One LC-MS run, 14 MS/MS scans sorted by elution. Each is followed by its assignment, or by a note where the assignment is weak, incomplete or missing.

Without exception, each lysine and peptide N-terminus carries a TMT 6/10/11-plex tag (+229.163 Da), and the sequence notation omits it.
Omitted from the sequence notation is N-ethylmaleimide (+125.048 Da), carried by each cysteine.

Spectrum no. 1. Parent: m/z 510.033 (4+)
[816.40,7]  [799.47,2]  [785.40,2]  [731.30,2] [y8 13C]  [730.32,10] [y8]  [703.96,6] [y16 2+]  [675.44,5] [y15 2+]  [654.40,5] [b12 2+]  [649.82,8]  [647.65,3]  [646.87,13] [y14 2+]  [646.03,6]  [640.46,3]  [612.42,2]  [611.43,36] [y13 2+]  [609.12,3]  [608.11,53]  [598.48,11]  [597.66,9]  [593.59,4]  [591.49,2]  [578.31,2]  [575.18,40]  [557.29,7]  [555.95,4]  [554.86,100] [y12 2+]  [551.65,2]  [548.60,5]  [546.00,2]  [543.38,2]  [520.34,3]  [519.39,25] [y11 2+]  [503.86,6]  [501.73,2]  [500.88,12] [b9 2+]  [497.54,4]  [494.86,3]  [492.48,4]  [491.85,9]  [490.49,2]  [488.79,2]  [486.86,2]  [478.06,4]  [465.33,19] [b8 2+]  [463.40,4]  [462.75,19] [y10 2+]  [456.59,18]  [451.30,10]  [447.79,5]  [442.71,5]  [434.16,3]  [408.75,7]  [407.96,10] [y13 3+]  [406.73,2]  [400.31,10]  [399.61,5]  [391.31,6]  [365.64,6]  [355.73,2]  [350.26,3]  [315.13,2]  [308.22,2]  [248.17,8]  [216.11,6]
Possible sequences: {"TNVSGGAIALGHPLGGSGSR": "99%"}
Molecular formula: C83[13C]4H146N27[15N]O28 | Bond coverage: 8 of 19 | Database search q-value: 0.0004 | Taxon: Mus musculus | Precursor neutral mass: 2036.103 Da

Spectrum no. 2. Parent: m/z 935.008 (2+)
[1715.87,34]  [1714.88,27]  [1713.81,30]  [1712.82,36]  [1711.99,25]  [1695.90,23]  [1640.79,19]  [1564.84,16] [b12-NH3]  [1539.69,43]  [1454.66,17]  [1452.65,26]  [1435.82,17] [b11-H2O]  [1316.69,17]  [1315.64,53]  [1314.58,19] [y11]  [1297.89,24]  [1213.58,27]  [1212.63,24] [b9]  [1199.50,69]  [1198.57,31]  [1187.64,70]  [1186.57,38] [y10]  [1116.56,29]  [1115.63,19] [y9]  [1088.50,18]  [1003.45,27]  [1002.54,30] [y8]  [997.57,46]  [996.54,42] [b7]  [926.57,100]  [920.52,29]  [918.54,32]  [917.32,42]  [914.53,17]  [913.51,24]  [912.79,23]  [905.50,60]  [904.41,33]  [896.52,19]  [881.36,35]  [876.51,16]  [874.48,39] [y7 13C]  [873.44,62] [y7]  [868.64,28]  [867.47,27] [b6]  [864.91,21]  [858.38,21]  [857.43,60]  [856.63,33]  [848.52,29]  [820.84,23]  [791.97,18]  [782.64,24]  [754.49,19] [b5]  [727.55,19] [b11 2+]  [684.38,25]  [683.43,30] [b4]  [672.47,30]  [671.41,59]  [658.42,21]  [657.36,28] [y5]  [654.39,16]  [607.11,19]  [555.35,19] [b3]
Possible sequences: {"TSHQALESELQQLR": "99%"}
Molecular formula: C76[13C]4H134N23[15N]O27 | Bond coverage: 7 of 13 | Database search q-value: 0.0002 | Taxon: Mus musculus | Precursor neutral mass: 1868.001 Da

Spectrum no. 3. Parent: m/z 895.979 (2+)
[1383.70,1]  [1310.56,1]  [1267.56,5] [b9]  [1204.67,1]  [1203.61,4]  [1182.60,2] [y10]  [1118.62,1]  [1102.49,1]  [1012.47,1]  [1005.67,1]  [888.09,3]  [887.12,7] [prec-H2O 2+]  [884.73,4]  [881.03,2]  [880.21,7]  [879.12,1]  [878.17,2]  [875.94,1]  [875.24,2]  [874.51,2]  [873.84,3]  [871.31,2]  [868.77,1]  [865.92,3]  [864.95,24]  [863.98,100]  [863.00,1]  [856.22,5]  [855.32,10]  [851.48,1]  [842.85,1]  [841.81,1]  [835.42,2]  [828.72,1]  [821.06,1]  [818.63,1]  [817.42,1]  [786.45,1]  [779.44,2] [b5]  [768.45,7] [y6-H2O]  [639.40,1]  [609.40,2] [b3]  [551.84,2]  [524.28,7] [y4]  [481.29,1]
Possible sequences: {"NHQGLLLM[Oxidation]DTTFR": "90%"}
Molecular formula: C75[13C]4H128N21[15N]O23S | Bond coverage: 3 of 12 | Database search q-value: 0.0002 | Precursor neutral mass: 1789.943 Da

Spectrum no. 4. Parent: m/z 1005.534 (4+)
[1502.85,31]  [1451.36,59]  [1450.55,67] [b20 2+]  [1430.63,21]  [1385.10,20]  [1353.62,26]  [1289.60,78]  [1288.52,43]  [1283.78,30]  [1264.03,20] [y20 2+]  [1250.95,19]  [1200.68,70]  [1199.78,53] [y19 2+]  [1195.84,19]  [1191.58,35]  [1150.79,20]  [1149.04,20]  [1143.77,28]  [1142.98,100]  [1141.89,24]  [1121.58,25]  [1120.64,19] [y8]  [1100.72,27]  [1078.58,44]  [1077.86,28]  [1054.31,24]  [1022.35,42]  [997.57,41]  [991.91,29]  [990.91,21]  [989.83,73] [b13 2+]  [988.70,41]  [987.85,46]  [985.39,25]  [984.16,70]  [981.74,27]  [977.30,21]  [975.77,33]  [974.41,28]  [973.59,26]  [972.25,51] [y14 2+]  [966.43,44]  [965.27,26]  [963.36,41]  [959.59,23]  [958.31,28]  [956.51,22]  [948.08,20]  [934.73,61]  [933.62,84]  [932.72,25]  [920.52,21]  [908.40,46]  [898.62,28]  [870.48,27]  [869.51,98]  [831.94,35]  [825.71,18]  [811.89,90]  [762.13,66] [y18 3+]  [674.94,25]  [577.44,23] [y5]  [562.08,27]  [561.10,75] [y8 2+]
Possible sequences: {"KTETVCTFQDGALVQHQQWDGKESTITR": "90%"}
Molecular formula: C167[13C]12H283N44[15N]3O55S | Bond coverage: 7 of 27 | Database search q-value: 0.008 | Taxon: Mus musculus | Precursor neutral mass: 4018.107 Da

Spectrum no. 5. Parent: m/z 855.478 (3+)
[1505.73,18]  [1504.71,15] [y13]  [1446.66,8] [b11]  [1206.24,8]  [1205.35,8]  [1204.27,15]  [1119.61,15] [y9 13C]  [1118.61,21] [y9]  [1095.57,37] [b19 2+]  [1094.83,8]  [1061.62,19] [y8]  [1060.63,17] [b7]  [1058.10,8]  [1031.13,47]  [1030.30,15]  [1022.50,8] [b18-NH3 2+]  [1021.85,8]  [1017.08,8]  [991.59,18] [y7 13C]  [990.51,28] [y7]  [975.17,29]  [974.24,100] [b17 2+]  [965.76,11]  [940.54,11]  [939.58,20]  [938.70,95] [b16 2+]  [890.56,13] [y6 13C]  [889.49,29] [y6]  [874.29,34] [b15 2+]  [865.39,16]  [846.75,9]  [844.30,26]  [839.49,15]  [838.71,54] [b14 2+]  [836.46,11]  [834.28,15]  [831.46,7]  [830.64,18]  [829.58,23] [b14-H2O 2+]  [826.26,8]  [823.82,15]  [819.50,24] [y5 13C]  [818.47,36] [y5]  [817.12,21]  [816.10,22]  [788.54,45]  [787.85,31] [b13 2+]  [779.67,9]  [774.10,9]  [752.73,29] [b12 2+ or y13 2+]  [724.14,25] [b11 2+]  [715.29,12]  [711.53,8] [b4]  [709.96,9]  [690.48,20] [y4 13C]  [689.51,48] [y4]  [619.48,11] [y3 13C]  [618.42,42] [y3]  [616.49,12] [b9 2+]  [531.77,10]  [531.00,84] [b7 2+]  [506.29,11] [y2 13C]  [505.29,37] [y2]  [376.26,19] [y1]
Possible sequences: {"RVLLFSDGNSQGATAEAIEK": "99%"}
Molecular formula: C106[13C]8H188N28[15N]2O36 | Bond coverage: 12 of 19 | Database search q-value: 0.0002 | Taxon: Mus musculus | Precursor neutral mass: 2563.412 Da

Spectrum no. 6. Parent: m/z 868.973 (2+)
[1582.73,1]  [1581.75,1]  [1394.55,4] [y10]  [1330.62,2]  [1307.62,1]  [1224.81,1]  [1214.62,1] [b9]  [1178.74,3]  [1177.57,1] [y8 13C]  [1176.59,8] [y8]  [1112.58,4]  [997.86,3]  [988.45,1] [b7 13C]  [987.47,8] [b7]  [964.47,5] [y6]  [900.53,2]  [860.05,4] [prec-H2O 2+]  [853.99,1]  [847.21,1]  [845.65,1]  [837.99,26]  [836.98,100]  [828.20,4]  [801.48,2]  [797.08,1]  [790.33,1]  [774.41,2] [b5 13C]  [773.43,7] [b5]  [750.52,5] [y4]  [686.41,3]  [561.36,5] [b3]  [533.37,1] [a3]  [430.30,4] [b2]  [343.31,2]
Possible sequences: {"ISMPDVDLNM[Oxidation]K": "99%"}
Molecular formula: C69[13C]8H131N15[15N]2O23S2 | Bond coverage: 6 of 10 | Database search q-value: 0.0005 | Taxon: Mus musculus | Precursor neutral mass: 1735.931 Da

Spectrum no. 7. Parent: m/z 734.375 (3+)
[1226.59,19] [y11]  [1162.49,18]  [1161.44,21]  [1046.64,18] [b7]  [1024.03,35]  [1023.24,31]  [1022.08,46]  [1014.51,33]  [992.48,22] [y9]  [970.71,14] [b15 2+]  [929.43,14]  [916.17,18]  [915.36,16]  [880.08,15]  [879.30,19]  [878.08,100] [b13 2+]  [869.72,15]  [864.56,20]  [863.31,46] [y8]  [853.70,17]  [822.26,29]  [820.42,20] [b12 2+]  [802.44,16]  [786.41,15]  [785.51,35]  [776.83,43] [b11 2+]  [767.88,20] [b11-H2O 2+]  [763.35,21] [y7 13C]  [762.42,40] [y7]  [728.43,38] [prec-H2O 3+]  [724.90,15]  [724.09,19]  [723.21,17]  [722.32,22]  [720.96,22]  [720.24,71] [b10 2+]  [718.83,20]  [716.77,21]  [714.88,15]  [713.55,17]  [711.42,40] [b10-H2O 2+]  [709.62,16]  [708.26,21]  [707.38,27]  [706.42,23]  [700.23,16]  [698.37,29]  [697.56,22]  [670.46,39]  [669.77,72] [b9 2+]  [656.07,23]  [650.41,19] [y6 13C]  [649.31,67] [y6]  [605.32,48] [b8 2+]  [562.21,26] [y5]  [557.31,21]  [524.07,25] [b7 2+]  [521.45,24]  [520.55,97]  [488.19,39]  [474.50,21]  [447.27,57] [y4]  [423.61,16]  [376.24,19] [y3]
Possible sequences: {"FREIAEAYETLSDANSR": "99%"}
Molecular formula: C92[13C]4H150N25[15N]O33 | Bond coverage: 10 of 16 | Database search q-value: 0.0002 | Taxon: Mus musculus | Precursor neutral mass: 2200.103 Da

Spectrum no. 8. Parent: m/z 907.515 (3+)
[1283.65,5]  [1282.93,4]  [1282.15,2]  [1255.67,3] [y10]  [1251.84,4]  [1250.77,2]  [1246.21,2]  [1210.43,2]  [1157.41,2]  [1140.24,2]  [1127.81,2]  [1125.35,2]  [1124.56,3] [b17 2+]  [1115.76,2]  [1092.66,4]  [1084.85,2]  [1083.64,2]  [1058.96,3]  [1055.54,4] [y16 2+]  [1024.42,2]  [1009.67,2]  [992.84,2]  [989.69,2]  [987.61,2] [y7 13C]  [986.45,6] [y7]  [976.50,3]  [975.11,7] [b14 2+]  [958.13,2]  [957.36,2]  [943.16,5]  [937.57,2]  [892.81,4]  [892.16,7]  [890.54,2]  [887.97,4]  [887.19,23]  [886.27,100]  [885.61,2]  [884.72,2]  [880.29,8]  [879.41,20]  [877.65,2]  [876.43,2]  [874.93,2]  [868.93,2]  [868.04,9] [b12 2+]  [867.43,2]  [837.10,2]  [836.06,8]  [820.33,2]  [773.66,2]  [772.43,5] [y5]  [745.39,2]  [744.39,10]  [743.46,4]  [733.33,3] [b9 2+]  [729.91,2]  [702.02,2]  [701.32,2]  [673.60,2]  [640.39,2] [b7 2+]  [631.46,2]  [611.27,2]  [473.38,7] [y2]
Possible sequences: {"FSM[Oxidation]PTLKGEGPDVDVSLPK": "90%"}
Molecular formula: C114[13C]12H205N24[15N]3O36S | Bond coverage: 6 of 18 | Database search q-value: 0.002 | Taxon: Mus musculus | Precursor neutral mass: 2719.523 Da

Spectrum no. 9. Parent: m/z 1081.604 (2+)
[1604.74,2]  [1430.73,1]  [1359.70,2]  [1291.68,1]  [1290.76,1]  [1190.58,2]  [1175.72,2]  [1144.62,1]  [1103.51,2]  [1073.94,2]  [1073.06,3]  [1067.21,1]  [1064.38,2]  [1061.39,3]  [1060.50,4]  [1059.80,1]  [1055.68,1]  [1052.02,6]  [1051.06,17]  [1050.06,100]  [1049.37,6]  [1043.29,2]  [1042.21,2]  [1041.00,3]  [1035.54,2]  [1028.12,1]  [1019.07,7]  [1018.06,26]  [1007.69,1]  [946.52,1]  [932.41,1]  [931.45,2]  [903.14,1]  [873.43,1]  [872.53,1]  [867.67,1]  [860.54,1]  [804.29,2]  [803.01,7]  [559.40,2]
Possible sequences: {"SVGM[Oxidation]IAGGTGITPM[Oxidation]LQVIR": "60%"}
Precursor neutral mass: 2161.193 Da

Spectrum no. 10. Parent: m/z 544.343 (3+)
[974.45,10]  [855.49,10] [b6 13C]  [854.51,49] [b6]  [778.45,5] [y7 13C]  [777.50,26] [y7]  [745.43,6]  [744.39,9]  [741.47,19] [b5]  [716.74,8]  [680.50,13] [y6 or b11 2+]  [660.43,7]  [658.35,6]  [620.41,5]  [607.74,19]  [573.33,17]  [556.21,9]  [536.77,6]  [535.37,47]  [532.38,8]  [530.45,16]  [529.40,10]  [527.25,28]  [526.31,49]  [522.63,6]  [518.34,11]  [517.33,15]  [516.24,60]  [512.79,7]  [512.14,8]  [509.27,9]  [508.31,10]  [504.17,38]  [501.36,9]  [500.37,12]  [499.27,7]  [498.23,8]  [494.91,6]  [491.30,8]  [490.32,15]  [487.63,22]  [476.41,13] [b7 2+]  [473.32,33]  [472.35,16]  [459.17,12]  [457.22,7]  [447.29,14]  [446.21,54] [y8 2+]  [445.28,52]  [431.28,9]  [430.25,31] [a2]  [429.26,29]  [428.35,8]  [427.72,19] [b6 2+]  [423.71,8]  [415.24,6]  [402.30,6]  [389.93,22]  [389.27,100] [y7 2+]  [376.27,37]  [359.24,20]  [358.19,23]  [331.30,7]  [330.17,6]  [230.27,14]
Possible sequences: {"VESPVLPPVLVPR": "90%"}
Molecular formula: C74[13C]4H132N17[15N]O19 | Bond coverage: 3 of 12 | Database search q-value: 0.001 | Precursor neutral mass: 1630.007 Da

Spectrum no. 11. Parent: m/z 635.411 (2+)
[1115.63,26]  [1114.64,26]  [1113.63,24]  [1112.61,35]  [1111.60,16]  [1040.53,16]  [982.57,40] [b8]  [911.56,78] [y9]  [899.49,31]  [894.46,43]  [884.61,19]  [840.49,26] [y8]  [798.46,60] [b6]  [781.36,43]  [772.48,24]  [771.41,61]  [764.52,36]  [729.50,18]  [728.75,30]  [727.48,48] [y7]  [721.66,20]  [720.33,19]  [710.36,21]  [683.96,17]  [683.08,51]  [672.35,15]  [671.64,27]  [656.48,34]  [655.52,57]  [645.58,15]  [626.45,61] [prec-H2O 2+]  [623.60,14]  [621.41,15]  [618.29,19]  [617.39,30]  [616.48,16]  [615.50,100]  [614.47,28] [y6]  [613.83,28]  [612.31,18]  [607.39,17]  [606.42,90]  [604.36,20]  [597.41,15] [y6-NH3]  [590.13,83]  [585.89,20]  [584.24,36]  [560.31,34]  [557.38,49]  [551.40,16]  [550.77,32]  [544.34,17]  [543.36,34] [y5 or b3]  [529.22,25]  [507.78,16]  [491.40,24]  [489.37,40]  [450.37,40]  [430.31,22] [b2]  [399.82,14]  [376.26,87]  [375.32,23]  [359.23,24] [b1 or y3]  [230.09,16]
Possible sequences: {"EALLAALALR": "99%"}
Molecular formula: C55[13C]4H105N14[15N]O15 | Bond coverage: 6 of 9 | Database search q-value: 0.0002 | Taxon: Mus musculus | Precursor neutral mass: 1268.807 Da

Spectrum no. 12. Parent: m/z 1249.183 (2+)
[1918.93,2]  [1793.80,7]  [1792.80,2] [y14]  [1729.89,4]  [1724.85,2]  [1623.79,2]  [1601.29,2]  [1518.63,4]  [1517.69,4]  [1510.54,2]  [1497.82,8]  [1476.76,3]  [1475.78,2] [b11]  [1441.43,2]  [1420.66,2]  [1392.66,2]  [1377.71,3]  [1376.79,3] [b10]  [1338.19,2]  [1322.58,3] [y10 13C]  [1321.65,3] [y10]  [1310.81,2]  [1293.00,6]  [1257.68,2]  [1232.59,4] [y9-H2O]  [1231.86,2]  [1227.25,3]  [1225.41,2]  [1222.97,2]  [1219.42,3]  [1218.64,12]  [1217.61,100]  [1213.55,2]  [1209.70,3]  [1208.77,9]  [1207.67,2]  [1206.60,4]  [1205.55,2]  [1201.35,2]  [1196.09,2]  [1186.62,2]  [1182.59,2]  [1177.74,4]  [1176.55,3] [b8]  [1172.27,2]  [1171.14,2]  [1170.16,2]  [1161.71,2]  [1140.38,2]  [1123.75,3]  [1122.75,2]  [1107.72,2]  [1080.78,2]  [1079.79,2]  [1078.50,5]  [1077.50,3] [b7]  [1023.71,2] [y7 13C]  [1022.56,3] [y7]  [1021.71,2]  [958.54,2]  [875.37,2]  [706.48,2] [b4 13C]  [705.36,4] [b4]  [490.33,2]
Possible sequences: {"FLSQPFQVAEVFTGHM[Oxidation]GK": "90%"}
Molecular formula: C110[13C]8H179N25[15N]2O30S | Bond coverage: 5 of 17 | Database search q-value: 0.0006 | Taxon: Mus musculus | Precursor neutral mass: 2496.351 Da

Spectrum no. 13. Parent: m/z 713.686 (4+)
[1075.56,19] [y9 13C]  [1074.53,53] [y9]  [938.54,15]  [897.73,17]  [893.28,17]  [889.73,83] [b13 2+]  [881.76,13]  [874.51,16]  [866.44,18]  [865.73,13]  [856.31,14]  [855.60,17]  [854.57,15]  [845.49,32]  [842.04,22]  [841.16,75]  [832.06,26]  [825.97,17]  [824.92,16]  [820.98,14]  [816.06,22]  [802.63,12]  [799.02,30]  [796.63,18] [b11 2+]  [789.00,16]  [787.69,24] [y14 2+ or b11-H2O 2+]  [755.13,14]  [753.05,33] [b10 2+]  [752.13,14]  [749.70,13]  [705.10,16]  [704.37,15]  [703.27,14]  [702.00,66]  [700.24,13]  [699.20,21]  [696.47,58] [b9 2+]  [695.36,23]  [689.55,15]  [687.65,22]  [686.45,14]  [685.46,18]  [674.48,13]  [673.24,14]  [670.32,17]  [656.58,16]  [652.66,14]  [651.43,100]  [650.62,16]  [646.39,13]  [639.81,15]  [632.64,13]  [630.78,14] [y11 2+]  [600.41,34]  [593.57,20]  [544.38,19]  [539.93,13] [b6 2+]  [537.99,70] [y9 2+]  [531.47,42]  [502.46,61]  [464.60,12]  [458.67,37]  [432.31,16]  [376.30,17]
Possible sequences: {"KLAPPLVTLLSGEPEVQYVALR": "99%"}
Molecular formula: C127[13C]8H225N29[15N]2O35 | Bond coverage: 5 of 21 | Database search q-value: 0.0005 | Taxon: Mus musculus | Precursor neutral mass: 2850.715 Da

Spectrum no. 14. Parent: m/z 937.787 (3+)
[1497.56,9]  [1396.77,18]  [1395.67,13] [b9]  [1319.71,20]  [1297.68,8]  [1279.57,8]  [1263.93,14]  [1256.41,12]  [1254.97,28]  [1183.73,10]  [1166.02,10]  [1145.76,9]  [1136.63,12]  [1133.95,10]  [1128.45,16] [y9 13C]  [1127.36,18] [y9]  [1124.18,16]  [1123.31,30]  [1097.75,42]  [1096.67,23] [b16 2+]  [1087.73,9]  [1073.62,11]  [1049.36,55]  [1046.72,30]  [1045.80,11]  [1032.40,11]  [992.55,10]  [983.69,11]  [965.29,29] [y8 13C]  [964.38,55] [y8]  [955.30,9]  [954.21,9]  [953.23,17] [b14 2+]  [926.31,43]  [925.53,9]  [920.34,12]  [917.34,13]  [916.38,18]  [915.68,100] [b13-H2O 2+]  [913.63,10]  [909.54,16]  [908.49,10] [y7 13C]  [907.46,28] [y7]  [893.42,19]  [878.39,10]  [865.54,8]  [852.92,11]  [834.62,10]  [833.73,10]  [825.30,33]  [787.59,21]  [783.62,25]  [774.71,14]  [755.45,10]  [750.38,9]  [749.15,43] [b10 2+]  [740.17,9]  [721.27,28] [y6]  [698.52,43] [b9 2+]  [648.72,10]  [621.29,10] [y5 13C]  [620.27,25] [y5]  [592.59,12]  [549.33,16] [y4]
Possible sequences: {"LVTSPCCIVTSTYGWTANMER": "90%"}
Molecular formula: C120[13C]4H192N29[15N]O38S3 | Bond coverage: 8 of 20 | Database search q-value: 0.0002 | Taxon: Mus musculus | Precursor neutral mass: 2810.339 Da

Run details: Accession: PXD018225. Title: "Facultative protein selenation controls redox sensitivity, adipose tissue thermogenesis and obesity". Organism of origin: Mus musculus. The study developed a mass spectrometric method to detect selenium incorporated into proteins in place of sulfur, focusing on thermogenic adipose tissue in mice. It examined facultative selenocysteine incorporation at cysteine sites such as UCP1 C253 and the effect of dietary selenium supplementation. Proteolysis: trypsin. Instrument and fragmentation method: LTQ Orbitrap Velos, CID. MS2 resolution: low (0.5 m/z tolerance).